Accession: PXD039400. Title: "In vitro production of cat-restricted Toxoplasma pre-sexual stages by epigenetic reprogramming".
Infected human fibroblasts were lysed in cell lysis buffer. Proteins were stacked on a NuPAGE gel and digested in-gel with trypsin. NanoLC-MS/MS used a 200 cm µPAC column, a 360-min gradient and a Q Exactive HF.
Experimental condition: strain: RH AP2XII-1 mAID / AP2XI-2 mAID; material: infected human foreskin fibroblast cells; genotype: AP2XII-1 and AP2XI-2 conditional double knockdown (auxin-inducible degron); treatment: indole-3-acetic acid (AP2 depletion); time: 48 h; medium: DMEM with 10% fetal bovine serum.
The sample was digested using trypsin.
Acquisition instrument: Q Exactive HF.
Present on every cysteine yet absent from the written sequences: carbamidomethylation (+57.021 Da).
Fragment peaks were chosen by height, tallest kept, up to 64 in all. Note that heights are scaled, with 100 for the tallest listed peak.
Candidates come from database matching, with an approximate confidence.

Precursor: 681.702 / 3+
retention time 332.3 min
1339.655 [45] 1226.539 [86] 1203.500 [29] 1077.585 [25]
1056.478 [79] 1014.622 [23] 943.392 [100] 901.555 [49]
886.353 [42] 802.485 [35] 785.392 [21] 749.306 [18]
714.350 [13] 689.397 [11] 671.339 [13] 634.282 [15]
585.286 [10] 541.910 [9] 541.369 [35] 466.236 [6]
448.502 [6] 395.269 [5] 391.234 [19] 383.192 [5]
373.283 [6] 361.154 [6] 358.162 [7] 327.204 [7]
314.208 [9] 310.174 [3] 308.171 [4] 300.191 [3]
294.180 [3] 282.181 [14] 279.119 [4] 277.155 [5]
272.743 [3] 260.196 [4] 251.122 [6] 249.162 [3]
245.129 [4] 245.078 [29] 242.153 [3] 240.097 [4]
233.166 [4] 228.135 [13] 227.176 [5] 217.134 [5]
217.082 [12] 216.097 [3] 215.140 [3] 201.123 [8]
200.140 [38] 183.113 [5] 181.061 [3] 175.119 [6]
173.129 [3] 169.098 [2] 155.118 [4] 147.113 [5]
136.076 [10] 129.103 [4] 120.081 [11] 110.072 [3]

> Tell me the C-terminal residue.
Lysine, written K.

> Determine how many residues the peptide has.
Residue count: 18.

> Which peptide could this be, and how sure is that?
* DEIYTNVGHIVLALNPFK | 99%

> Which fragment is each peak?
147.113 -> y_1, 294.180 -> y_2, 391.234 -> y_3, 689.397 -> y_6, 802.485 -> y_7, 901.555 -> y_8, 245.078 -> b_2, 358.162 -> b_3, 129.103 -> y_1-18, 277.155 -> y_2-17, 217.082 -> a_2, 308.171 -> internal GHI, 110.072 -> imm(H), 120.081 -> imm(F), 136.076 -> imm(Y)
Further peaks fit a co-eluting peptide: NIVSLLLSM(ox)LGHDEDNTR (3+, m/z 681.68): 175.119 -> y_1, 228.135 -> b_2, 327.204 -> b_3, 634.282 -> y_5, 749.306 -> y_6, 943.392 -> y_8, 1056.478 -> y_9